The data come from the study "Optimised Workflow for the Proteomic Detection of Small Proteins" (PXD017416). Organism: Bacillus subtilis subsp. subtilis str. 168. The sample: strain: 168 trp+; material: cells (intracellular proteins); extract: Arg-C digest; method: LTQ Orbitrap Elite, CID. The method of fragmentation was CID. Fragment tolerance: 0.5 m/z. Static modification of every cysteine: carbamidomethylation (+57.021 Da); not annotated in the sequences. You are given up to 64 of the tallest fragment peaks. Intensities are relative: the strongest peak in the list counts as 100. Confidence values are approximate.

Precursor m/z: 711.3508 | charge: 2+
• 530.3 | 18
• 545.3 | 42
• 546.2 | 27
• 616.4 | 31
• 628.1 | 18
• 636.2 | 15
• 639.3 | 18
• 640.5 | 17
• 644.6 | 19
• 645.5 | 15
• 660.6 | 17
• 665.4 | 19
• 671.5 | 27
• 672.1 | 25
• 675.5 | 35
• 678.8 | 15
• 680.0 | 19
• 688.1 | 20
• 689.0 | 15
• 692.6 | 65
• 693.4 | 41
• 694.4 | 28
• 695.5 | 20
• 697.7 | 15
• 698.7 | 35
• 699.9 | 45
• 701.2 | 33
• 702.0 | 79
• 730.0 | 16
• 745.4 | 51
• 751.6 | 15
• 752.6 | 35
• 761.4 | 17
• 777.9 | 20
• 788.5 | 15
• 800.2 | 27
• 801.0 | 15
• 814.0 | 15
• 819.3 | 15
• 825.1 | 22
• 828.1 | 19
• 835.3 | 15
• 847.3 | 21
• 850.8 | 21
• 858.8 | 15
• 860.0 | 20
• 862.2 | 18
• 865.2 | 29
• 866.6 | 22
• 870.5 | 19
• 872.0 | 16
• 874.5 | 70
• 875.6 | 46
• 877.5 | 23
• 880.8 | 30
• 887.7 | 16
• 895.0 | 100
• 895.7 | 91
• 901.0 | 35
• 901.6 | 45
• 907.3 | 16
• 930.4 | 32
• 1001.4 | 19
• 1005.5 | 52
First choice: VGFLMEEAGELAR
Certainty: good
Modified residues: none; Molecular formula: C62H100N16O20S; Monoisotopic mass: 1420.7021 Da; Precursor error: -10.5 ppm; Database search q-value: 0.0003; Precursor neutral mass: 1420.687 Da; Stretches of unproven order: V1-L4, G9-R13
Ions assigned: 530.3 (b5-H2O) | 545.3 (y5) | 616.4 (y6) | 745.4 (y7) | 874.5 (y8) | 875.6 (y8 isotope) | 877.5 (b8) | 1005.5 (y9)